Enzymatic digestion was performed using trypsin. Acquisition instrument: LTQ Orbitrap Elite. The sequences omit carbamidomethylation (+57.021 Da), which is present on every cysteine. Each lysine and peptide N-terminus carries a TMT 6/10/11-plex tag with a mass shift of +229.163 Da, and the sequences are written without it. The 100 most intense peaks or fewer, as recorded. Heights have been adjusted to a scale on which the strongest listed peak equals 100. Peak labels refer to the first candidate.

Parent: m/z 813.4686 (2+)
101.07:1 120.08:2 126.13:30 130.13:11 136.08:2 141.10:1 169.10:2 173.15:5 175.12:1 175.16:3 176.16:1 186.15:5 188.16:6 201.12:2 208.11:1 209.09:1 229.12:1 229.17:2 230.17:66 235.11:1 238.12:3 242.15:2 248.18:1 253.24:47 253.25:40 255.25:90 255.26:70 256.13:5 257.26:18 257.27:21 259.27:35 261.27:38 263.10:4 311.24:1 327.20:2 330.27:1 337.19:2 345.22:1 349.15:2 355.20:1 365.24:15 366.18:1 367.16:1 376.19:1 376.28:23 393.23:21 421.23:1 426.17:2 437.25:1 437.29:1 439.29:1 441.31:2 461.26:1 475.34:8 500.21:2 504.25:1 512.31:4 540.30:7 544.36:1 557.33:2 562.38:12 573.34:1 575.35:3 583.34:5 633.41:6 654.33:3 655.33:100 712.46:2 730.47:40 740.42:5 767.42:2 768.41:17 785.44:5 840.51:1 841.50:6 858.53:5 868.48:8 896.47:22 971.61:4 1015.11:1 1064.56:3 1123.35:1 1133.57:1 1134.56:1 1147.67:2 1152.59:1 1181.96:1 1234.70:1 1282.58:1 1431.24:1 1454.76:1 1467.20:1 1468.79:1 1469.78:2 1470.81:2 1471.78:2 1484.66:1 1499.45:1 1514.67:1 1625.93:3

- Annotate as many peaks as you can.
  376.28 [y1 +K], 475.34 [y2 +V], 562.38 [y3 +S], 633.41 [y4 +A], 730.47 [y5 +P], 858.53 [y6 +Q], 971.61 [y7 +I], 393.23 [b1 +Y], 540.30 [b2 +F], 655.33 [b3 +D], 768.41 [b4 +I], 896.47 [b5 +Q], 1064.56 [b7 +PA], 544.36 [y3-H2O], 712.46 [y5-H2O], 840.51 [y6-H2O], 841.50 [y6-NH3], 1134.56 [b8-NH3], 365.24 [a1], 512.31 [a2], 740.42 [a4], 868.48 [a5], 1625.93 [precursor], 238.12 [int PAS-H2O], 256.13 [int PAS], 355.20 [int PASV], 376.19 [int FDI], 504.25 [int FDIQ], 101.07 [Imm-Q], 120.08 [Imm-F], 136.08 [Imm-Y], 230.17 [whole tag], 126.13 [tag reporter], 130.13 [tag reporter]

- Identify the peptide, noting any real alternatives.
  YFDIQPASVK
Chance of being right: 99%